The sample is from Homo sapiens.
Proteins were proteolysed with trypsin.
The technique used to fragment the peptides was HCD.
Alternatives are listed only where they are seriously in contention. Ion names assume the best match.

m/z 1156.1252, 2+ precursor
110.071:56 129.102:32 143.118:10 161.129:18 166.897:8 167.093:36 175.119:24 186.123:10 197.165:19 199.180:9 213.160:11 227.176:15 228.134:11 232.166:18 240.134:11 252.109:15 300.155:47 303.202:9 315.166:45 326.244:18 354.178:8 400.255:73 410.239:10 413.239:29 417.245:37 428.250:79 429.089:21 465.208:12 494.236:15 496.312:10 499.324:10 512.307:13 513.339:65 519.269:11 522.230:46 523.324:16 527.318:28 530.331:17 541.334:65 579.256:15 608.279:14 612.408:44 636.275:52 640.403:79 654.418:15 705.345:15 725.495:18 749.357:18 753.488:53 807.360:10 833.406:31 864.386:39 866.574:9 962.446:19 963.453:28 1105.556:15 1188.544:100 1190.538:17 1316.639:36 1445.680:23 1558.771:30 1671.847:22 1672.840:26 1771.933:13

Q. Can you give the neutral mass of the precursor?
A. By the relation M = (m/z − 1.00728) × 2, M is 2310.236 Da.

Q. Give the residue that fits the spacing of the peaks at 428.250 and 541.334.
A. The residue mass of leucine or isoleucine (L/I) is 113.084, which matches the gap of 113.084.

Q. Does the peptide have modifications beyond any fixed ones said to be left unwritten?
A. None.

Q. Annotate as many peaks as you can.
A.
- y1+, 175.119
- b2+, 186.123
- int. GEI, 300.155
- b3+, 315.166
- int. ILV, 326.244
- a4+, 400.255
- b4-H2O+, 410.239
- int. GEIL, 413.239
- b4+, 428.250
- a5+, 513.339
- y4+, 519.269
- b5-H2O+, 523.324
- b5+, 541.334
- a6+, 612.408
- b6+, 640.403
- y5+, 705.345
- a7+, 725.495
- b7+, 753.488
- y6+, 833.406
- b8+, 866.574
- y7+, 962.446
- y9+, 1188.544
- y10+, 1316.639
- y11+, 1445.680
- y12+, 1558.771
- y13+, 1671.847
- y13+ iso1, 1672.840

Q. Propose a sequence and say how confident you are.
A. KGEILVIIEKPEEQWWSAR
Conf.: 0.99